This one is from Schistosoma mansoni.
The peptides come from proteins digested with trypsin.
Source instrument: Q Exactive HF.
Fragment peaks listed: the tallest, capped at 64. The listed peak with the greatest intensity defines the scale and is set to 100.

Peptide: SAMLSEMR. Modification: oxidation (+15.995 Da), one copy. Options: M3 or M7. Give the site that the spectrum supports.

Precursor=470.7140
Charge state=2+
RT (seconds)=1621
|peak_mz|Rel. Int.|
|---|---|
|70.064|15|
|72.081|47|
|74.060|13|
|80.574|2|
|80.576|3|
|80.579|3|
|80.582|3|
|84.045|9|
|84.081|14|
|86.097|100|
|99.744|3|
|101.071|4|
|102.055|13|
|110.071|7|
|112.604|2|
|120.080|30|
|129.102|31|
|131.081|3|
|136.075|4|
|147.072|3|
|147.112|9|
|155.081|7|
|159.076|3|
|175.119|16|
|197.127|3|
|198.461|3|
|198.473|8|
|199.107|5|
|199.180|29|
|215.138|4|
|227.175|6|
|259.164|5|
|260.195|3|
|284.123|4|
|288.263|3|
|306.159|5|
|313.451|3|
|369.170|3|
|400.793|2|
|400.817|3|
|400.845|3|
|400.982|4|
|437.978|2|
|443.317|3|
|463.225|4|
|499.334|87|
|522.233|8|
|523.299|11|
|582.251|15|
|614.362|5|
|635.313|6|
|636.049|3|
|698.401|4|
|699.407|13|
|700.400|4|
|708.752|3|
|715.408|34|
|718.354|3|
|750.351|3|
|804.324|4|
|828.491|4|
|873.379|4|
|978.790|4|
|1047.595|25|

The modification must be on M3, not on M7, to fit y2 at 306.159, y4 at 522.233 and y5 at 635.313. The modification resides on M3; written in full, SAM(ox)LSEMR.

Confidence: 0.99
Explained peaks: imm. E-H2O 84.045 | imm. L/I 86.097 | imm. E 102.055 | a2 131.081 | b2 159.076 | y1 175.119 | y2 306.159 | y4 522.233 | y5 635.313 | y6-CH4SO 718.354